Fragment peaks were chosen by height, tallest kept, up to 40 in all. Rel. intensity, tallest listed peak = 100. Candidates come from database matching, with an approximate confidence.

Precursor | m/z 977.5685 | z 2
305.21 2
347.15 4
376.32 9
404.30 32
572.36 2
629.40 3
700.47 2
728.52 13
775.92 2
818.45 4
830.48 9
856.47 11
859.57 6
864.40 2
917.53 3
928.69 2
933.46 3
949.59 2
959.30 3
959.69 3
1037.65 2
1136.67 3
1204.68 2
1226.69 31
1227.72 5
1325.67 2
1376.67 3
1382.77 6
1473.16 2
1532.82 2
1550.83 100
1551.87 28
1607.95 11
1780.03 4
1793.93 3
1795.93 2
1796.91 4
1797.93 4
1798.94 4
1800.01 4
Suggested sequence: [TMTpro]-VPAGVPLVVGSVLDGDR (99%)
Calculated mass: 1953.1220 Da; Backbone bonds with an ion: 8 of 16; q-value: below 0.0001; Observed mass: 1953.122 Da
Ions assigned: y3 (347.15) | y8 (818.45) | y9 (917.53) | y12 (1226.69) | y13 (1325.67) | y14 (1382.77) | y16 (1550.83) | b1 (404.30) | b3 (572.36) | b4 (629.40) | b5 (728.52) | b8 (1037.65) | b9 (1136.67) | b14 (1607.95) | b16 (1780.03) | y16-H2O (1532.82) | a1 (376.32) | a5 (700.47) | y12 13C (1227.72) | y16 13C (1551.87)

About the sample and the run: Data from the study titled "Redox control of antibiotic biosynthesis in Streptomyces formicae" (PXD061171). Biological source: Streptomyces formicae. The sample was digested using trypsin. Run on Orbitrap Eclipse, fragmented with CID. Fragments were measured at unit resolution, so match them within 0.5 m/z.